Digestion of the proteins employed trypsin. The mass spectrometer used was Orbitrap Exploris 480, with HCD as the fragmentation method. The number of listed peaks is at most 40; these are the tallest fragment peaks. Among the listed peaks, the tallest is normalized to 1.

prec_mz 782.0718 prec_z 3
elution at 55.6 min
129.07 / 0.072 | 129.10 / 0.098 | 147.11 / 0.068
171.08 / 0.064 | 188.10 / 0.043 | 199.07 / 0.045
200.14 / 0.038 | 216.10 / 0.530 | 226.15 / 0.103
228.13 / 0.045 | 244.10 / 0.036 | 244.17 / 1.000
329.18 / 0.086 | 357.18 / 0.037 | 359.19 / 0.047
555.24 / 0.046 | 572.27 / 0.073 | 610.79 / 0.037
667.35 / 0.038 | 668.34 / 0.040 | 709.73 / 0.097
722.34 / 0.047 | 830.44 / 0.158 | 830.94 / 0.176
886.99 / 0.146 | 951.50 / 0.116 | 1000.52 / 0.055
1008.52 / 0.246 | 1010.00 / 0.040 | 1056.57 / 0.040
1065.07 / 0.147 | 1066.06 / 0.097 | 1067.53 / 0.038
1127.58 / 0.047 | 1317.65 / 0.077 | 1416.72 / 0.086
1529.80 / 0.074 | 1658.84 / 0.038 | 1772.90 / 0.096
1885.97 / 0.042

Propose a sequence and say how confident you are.
TNLNELVNLLRDNLSEFDPK
How sure: strong, 90%
Other possibilities: none in contention

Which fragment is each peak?
y1-H2O at 129.10; y1 at 147.11; a2 at 188.10; b2-NH3 at 199.07; NL-CO internal at 200.14; b2 at 216.10; y2-H2O at 226.15; NL internal at 228.13; NE internal at 244.10; y2 at 244.17; b3 at 329.18; LNE internal at 357.18; y3 at 359.19; b5-NH3 at 555.24; b5 at 572.27; y10++ at 610.79; y11++ at 667.35; b6-NH3 at 668.34; y6 at 722.34; y14++ at 830.44; y14++ isotope at 830.94; y15++ at 886.99; y16++ at 951.50; y17++ at 1008.52; y18-NH3++ at 1056.57; y18++ at 1065.07

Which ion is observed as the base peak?
Identity of m/z 244.17: y2 - the last 2 residues (PK), charge 1+.

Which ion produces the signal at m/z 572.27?
m/z 572.27 represents b5, namely the first 5 residues (TNLNE), charge 1+.

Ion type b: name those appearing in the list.
b2, b3 and b5.